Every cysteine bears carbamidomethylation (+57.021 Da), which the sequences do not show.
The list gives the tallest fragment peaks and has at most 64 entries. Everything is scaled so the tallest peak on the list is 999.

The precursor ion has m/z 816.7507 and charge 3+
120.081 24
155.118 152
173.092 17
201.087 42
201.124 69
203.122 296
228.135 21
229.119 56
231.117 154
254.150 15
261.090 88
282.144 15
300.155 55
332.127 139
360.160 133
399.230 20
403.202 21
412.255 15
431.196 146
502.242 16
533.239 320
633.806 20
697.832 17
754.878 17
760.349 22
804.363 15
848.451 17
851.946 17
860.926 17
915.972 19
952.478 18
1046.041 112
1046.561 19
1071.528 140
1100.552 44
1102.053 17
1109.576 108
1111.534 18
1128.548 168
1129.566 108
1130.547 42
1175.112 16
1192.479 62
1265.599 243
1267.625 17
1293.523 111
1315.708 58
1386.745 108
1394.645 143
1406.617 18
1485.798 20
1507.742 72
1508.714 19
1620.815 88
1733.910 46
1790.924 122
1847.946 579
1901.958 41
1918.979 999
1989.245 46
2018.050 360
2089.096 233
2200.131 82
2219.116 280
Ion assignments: 533.239 = y4; 804.363 = y6 +RD; 1071.528 = y9 +PGL; 1128.548 = y10 +G; 1265.599 = y11 +H; 1394.645 = y12 +E; 697.832 = y12++; 1507.742 = y13 +L; 1620.815 = y14 +L; 1733.910 = y15 +L; 1790.924 = y16 +G; 1847.946 = y17 +G; 1918.979 = y18 +A; 2018.050 = y19 +V; 2089.096 = y20 +A; 1109.576 = y21++ +E; 231.117 = b2 +VM; 360.160 = b3 +E; 431.196 = b4 +A; 1111.534 = y10-NH3; 915.972 = y17-NH3++; 1901.958 = y18-NH3; 2200.131 = y21-H2O; 1100.552 = y21-H2O++; 203.122 = a2; 403.202 = a4; 173.092 = internal EA-CO; 201.087 = internal EA; 228.135 = internal VAG; 261.090 = internal ME; 282.144 = internal EAV-H2O; 300.155 = internal EAV; 332.127 = internal MEA
Candidate sequences:
1) VMEAVAGGLLLEHGPGLRDPCEK [secure, 99%]
Elemental formula: C105H174N30O33S2; Calculated mass: 2447.2301 Da; Mass error: +0.1 ppm; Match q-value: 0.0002; Protein: Zinc finger RNA-binding protein isoform X1 (LOC113503285, A0A7E5WJM6); Position in protein: 817-839; Protein's organism: Trichoplusia ni; Observed mass: 2447.230 Da

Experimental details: The study's record names Spodoptera frugiperda and Trichoplusia ni. The digesting enzyme was trypsin. The software merged each recognised isotope cluster into one peak at charge 1.